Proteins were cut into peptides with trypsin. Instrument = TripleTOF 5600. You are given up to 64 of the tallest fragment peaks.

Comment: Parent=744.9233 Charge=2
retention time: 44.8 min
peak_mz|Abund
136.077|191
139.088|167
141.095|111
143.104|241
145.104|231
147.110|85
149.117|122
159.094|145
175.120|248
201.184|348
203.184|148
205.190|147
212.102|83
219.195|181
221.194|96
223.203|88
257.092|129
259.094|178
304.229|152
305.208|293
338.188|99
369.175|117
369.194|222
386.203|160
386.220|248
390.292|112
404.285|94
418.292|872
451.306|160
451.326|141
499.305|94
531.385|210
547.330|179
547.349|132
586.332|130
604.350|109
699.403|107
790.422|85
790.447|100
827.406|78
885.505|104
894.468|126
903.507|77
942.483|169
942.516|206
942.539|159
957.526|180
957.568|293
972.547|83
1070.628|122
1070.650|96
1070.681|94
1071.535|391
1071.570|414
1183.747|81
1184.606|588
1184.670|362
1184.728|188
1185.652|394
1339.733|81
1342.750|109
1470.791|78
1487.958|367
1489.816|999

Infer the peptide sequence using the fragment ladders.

Precursor: m/z 744.9233; charge: 2+; neutral mass: 1487.832 Da.

y series, read from the C-terminus, starting from water plus a proton (19.018):
y1 175.120: +156.102 = R
y3 386.220: +211.100 = a gap that fits N + P (order open)
y4 499.305: +113.085 = L/I
y5 586.332: +87.027 = S
y6 699.403: +113.071 = L/I
y8 942.516: +243.113 = a gap that fits G + W (order open)
y9 1071.570: +129.054 = E
Step from the last y ion to MH+: 417.27 = L/I with the terminal +304.21

b ions, from the N-terminus, starting at a proton (1.007):
b1 418.292: +417.285 = L/I with the terminal +304.21
b2 547.349: +129.057 = E
b4 790.447: +243.098 = a gap that fits D + Q, or E + N, or G + W (order open)

These singly charged ions give only part of the sequence: [iTRAQ8plex]-LE[243.098]LSL[211.100]R. Each L may be isoleucine.

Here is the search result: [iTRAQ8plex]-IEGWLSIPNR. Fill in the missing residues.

243.098 = GW (calculated 243.101)
211.100 = PN (calculated 211.096)
Calculated mass 1487.840 Da; observed 1487.832 Da.

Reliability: 99%
Fragment assignments: 159.094 is imm W, 175.120 is y1, 369.194 is y3-NH3, 386.220 is y3, 418.292 is b1, 499.305 is y4, 547.349 is b2, 586.332 is y5, 604.350 is b3, 699.403 is y6, 790.447 is b4, 885.505 is y7, 903.507 is b5, 942.516 is y8, 972.547 is b6-H2O, 1071.570 is y9